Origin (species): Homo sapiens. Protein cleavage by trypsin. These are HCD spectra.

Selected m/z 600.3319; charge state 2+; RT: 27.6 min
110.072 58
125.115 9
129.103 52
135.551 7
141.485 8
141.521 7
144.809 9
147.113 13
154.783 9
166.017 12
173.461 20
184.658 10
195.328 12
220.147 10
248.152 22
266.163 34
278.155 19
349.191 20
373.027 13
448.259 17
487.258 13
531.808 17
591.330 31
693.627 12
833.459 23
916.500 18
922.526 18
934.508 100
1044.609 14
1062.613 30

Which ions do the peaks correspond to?
147.11 y1, 278.16 y2, 349.19 y3, 448.26 y4, 833.46 y8, 934.51 y9, 1062.61 y10, 531.81 y10++, 266.16 b2, 922.53 b9, 129.10 y1-H2O, 916.50 y9-H2O, 1044.61 y10-H2O, 248.15 b2-H2O, 591.33 parent-H2O++, 110.07 immonium H

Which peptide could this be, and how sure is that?
HKTTGQVVAMK (almost certain)

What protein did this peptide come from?
Cyclin-dependent kinase 1 (CDK1, P06493), residues 23 to 33.

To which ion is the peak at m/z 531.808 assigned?
The ion y10++ accounts for m/z 531.808: the last 10 residues (KTTGQVVAMK), charge 2+.

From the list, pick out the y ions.
y1, y2, y3, y4, y8, y9 and y10.